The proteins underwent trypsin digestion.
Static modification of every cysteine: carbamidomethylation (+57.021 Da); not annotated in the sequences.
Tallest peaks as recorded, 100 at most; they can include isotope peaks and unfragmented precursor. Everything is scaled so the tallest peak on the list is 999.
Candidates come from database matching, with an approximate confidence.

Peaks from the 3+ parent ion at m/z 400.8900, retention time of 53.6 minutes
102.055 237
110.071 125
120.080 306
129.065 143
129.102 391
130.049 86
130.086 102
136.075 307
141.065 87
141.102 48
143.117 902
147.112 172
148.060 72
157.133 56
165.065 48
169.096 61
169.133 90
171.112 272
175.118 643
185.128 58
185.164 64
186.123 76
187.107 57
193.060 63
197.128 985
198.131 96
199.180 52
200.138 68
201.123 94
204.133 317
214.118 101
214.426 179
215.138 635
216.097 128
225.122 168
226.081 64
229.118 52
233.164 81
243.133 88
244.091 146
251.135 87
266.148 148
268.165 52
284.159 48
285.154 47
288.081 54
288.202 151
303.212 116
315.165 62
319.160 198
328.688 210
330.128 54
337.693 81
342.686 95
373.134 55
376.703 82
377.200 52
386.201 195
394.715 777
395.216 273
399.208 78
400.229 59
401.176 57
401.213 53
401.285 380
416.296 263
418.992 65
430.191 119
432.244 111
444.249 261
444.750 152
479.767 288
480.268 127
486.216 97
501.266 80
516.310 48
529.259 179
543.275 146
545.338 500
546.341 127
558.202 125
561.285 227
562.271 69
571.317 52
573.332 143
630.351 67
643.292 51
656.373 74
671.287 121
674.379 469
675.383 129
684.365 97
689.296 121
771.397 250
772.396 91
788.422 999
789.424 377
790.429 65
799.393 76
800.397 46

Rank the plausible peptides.
ELAVNEELKR (high)

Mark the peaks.
788.42 -> y6; 143.12 -> internal-AV-CO; 394.72 -> y6^2; 175.12 -> y1; 215.14 -> a2; 545.34 -> y4; 674.38 -> y5; 789.42 -> y6+i; 479.77 -> y8^2; 395.22 -> y6^2+i; 171.11 -> internal-AV; 416.30 -> y3; 444.25 -> y7^2; 771.40 -> y6-NH3; 102.06 -> a1; 328.69 -> y5-H2O^2; 386.20 -> y6-NH3^2; 225.12 -> b2-H2O; 444.75 -> y7^2+i; 244.09 -> internal-NE; 675.38 -> y5+i; 216.10 -> internal-NE-CO; 480.27 -> y8^2+i; 546.34 -> y4+i; 303.21 -> y2; 214.12 -> internal-VN; 486.22 -> internal-NEEL; 772.40 -> y6-NH3+i; 243.13 -> b2; 337.69 -> y5^2; 186.12 -> internal-VN-CO; 656.37 -> y5-H2O; 200.14 -> y3-NH3^2; 790.43 -> y6+2i; 226.08 -> internal-NE-H2O; 185.13 -> internal-LA; 157.13 -> internal-LA-CO; 373.13 -> internal-NEE; 285.15 -> internal-AVN

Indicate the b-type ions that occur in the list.
b2.